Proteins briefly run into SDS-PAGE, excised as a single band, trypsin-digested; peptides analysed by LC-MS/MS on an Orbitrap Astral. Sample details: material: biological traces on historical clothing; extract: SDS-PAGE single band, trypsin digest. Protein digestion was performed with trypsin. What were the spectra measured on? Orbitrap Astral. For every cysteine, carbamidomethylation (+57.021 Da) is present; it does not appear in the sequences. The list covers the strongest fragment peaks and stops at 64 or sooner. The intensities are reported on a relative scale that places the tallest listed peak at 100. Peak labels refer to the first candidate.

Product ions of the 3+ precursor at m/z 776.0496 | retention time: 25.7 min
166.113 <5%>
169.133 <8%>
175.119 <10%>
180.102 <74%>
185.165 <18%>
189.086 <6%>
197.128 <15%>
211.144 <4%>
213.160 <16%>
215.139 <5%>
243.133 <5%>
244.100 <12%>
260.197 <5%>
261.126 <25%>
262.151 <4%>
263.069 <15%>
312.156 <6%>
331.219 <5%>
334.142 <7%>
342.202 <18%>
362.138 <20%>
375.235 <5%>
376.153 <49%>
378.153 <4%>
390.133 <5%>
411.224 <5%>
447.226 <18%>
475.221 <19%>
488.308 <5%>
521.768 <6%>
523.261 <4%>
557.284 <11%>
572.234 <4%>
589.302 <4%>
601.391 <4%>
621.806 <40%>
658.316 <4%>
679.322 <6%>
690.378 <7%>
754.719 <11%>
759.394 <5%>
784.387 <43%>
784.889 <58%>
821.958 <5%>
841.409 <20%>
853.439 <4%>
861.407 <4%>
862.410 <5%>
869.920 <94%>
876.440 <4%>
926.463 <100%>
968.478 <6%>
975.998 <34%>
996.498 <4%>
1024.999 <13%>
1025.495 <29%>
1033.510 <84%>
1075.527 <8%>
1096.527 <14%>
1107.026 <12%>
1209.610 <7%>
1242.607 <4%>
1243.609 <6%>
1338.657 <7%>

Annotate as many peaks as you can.
y1 +R	175.119
y2 +R	331.219
y2++	166.113
y4 +EE	589.302
y9++	521.768
y10++ +A	557.284
y11 +E	1242.607
y11++	621.806
y12++ +D	679.322
y14++ +PI	784.387
y15++ +N	841.409
y16++ +G	869.920
y17++ +L	926.463
y18++ +V	975.998
y19++ +D	1033.510
y20++ +M(ox)	1107.026
b2 +IM(ox)	261.126
b3 +D	376.153
b4 +V	475.221
y8-NH3	968.478
y9-NH3	1025.495
y10-NH3	1096.527
y16-NH3++	861.407
y19-NH3++	1024.999
b2-CH4SO	197.128
b3-CH4SO	312.156
b4-CH4SO	411.224
a4	447.226
prec-CH4SO+++	754.719
int. VL-CO	185.165
int. PI	211.144
int. VL	213.160
int. M(ox)D	263.069
int. M(ox)DV	362.138
y14++ 13C	784.889

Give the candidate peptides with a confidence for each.
IM(ox)DVLGNPIDEAGPIGEEERR
Reliability: 0.99